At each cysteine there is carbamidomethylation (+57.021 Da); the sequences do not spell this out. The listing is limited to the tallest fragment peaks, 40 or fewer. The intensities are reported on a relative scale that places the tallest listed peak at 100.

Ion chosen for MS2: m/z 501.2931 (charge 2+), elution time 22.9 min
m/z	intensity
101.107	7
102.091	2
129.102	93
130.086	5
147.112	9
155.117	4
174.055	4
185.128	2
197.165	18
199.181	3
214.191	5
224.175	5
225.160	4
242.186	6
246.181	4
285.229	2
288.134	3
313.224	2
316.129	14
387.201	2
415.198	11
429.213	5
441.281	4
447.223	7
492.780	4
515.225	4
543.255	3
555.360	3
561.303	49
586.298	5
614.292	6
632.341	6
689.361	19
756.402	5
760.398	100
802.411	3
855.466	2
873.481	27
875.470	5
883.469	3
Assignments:
y1+ +K 147.112
y2+ +V 246.181
y4+ +PW(+31.99) 561.303
y5+ +A 632.341
y6+ +G 689.361
y7+ +A 760.398
y8+ +I 873.481
b2+ +KI 242.186
b3+ +A 313.224
b5+ +GA 441.281
b7+ +PW(+31.99) 756.402
b8+ +V 855.466
y1-H2O+ 129.102
y1-NH3+ 130.086
y3-NH3+ 447.223
b2-H2O+ 224.175
b2-NH3+ 225.160
a1+ 101.107
a2+ 214.191
a3+ 285.229
parent-NH3++ 492.780
internal IA 185.128
internal PW(+31.99)-CO 288.134
internal PW(+31.99) 316.129
internal PW(+31.99)V 415.198
Call: KIAGAPW(+31.99)VK
Confidence in the match: 0.90
Not ruled out: none
PTMs: dioxidation on W7
Formula: C47H76N12O12
Monoisotopic mass: 1000.5706 Da
Error: +1.1 ppm
Explained intensity: 85%
Cleavages seen: 7 of 8
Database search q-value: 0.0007
Protein match: Candidate beta-glycosidase Glycoside hydrolase family 16 (Fjoh_3867, A5FD36)
Residues: 41-49
Organism: Flavobacterium johnsoniae

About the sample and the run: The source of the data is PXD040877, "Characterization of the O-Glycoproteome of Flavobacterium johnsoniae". The sample analysed here came from Flavobacterium johnsoniae UW101. Sample conditions: strain: UW101; extract: SDS-PAGE gel bands, trypsin digest. The digestion used trypsin. Measurements were performed with Orbitrap Fusion Lumos as the instrument.